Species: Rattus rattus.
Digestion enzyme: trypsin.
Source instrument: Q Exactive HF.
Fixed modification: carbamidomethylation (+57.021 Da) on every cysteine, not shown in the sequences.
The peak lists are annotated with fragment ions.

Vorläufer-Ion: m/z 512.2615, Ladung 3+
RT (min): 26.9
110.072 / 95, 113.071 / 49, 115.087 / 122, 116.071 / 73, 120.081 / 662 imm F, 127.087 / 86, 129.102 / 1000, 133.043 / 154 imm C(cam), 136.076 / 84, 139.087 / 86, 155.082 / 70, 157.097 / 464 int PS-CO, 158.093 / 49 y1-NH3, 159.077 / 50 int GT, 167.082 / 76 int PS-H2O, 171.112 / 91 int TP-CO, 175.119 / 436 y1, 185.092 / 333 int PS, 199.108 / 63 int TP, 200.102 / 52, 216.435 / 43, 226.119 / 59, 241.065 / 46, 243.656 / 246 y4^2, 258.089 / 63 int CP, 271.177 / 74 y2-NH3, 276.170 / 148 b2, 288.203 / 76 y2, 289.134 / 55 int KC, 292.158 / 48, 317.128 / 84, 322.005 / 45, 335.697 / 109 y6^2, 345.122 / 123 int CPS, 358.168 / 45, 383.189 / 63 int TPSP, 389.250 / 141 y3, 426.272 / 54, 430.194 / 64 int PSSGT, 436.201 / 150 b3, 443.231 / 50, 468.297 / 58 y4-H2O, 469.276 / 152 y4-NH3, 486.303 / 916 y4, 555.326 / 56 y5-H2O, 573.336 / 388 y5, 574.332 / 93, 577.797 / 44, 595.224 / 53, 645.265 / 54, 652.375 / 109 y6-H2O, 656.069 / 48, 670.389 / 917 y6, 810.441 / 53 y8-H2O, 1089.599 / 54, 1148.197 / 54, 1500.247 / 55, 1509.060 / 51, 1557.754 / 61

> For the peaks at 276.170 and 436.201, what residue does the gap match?
The match is cysteine (C) with carbamidomethylation: gap 160.031, residue mass 160.031.

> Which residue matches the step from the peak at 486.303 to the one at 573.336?
A difference of 87.033 is observed; it matches serine (S), residue mass 87.032.

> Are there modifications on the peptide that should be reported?
No, nothing to report.

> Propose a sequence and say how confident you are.
FKCPSSGTPSPTLR
Match confidence: 98%

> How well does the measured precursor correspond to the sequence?
The calculated value is m/z 512.2609, and the resulting error is +1.1 ppm.

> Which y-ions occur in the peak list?
y1, y2, y3, y4, y5 and y6.

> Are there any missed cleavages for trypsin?
Yes, 1; the enzyme did not cut after K2.